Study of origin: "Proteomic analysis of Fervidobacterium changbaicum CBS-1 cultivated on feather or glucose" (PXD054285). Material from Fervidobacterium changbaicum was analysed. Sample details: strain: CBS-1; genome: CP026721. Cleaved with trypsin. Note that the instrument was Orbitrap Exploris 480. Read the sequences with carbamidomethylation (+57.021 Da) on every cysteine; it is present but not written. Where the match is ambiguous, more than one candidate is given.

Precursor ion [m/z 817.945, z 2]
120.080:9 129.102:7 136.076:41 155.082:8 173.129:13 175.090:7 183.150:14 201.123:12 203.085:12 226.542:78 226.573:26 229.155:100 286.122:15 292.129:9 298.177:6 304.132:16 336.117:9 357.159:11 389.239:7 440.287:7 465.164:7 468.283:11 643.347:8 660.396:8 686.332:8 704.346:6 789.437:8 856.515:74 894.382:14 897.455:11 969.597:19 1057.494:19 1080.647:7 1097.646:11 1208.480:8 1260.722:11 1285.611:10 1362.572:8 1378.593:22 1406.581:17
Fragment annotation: [(129.102, "y1-H2O"), (136.076, "imm. Y"), (175.090, "a2"), (203.085, "b2"), (286.122, "b3-H2O"), (298.177, "int(PVT)"), (304.132, "b3"), (357.159, "b4-H2O"), (389.239, "y3"), (468.283, "int(PVTGI)"), (660.396, "y6"), (856.515, "y8"), (969.597, "y9"), (1097.646, "y10"), (1260.722, "y11")]
Top hit: MATAYQIPVTGIIEK, probability 99%
Mods: none | Matched intensity: 37% | Measured neutral mass: 1633.875 Da